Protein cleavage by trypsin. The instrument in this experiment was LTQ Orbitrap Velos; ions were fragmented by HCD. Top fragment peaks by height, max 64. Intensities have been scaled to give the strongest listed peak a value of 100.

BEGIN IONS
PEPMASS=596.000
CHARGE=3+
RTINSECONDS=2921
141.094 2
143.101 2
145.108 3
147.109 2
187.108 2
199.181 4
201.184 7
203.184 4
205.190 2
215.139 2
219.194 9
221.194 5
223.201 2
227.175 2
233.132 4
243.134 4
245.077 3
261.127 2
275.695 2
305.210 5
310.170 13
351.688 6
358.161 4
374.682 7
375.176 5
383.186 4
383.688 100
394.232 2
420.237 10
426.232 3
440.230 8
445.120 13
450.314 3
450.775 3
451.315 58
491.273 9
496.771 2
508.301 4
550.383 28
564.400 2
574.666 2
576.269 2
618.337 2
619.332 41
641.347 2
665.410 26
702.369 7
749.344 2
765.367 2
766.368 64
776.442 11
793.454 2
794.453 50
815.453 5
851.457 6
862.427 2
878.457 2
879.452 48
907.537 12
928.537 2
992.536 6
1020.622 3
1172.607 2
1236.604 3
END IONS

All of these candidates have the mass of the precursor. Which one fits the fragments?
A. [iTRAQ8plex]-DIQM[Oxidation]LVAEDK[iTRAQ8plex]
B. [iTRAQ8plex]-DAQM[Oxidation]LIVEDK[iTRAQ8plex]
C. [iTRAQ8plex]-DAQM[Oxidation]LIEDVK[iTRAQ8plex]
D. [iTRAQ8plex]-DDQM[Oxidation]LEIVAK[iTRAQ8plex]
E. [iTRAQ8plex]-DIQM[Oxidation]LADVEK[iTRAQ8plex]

C
Per candidate, the matched b and y ions number 2 for A, 10 for B, 14 for C, 2 for D and 4 for E.

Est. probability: 99%
Peak assignments: 199.181: internal LI-CO; 215.139: internal IE-CO; 227.175: internal LI; 233.132: internal M[Oxidation]L-CO; 243.134: internal IE; 245.077: internal ED; 261.127: internal M[Oxidation]L; 275.695: y2++; 305.210: cleaved tag; 358.161: internal IED; 420.237: b1; 451.315: y1; 491.273: b2; 550.383: y2; 574.666: precursor-CH4SO+++; 619.332: b3; 665.410: y3; 702.369: b4-CH4SO; 749.344: b4-NH3; 766.368: b4; 776.442: y4-H2O; 794.453: y4; 815.453: b5-CH4SO; 851.457: a5; 862.427: b5-NH3; 879.452: b5; 907.537: y5; 928.537: b6-CH4SO; 992.536: b6; 1020.622: y6; 1172.607: b8-CH4SO; 1236.604: b8